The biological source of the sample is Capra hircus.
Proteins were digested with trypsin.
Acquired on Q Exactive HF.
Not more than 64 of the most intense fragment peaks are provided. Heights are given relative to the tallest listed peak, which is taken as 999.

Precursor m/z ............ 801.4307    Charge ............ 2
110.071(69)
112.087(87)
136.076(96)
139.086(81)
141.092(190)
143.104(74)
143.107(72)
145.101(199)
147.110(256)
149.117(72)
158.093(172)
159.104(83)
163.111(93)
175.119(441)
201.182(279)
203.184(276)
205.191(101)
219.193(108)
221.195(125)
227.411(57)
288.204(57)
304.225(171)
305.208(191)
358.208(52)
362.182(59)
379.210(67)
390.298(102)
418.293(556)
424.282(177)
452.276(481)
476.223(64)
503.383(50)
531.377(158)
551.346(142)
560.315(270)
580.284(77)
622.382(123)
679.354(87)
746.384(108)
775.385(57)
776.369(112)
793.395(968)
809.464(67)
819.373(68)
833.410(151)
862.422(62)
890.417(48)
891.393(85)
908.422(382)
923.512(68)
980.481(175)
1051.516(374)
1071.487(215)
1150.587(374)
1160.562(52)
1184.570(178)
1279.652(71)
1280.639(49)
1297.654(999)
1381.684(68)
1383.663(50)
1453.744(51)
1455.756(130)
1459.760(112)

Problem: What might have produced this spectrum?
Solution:
* [+304.2054]-FVAFSGEGQSLR (0.99)

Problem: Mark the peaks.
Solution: 112.09 (imm R-NH3) | 158.09 (y_1-NH3) | 175.12 (y_1) | 288.20 (y_2) | 358.21 (y_3-NH3) | 424.28 (a_1) | 452.28 (b_1) | 551.35 (b_2) | 560.32 (y_5) | 622.38 (b_3) | 746.38 (y_7) | 833.41 (y_8) | 980.48 (y_9) | 1051.52 (y_10) | 1150.59 (y_11)
Further peaks fit a co-eluting peptide: [+304.2054]-LLYNNVSNFGR (2+, m/z 800.94): 379.21 (y_3) | 531.38 (b_2) | 580.28 (y_5) | 679.35 (y_6) | 793.40 (y_7)